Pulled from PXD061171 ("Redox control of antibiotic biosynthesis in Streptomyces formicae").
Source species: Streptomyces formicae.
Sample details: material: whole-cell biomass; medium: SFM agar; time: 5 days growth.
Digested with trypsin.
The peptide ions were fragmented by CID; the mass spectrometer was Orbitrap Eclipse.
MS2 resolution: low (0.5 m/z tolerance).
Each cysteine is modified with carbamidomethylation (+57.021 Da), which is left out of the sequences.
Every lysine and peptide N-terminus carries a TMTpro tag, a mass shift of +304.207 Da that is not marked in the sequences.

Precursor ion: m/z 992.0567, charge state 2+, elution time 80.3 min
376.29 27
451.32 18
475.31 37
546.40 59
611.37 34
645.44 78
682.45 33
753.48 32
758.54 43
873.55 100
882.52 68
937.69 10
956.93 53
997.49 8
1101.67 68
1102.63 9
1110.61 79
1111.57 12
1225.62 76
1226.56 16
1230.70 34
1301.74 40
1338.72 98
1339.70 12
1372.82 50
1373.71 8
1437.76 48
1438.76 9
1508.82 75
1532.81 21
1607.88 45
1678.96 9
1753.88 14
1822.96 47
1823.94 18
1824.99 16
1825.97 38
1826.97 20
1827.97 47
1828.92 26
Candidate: AVAVIDLDEAACK, moderate; or AVAVLDLDEAACK, very weak
Measured neutral mass: 1982.099 Da
Labelled peaks, taking the likeliest candidate:
m/z 376.29: b1
m/z 451.32: y1
m/z 475.31: b2
m/z 546.40: b3
m/z 611.37: y2
m/z 645.44: b4
m/z 682.45: y3
m/z 753.48: y4
m/z 758.54: b5
m/z 873.55: b6
m/z 882.52: y5
m/z 997.49: y6
m/z 1101.67: b8
m/z 1102.63: b8+i
m/z 1110.61: y7
m/z 1111.57: y7+i
m/z 1225.62: y8
m/z 1226.56: y8+i
m/z 1230.70: b9
m/z 1301.74: b10
m/z 1338.72: y9
m/z 1339.70: y9+i
m/z 1372.82: b11
m/z 1373.71: b11+i
m/z 1437.76: y10
m/z 1438.76: y10+i
m/z 1508.82: y11
m/z 1532.81: b12
m/z 1607.88: y12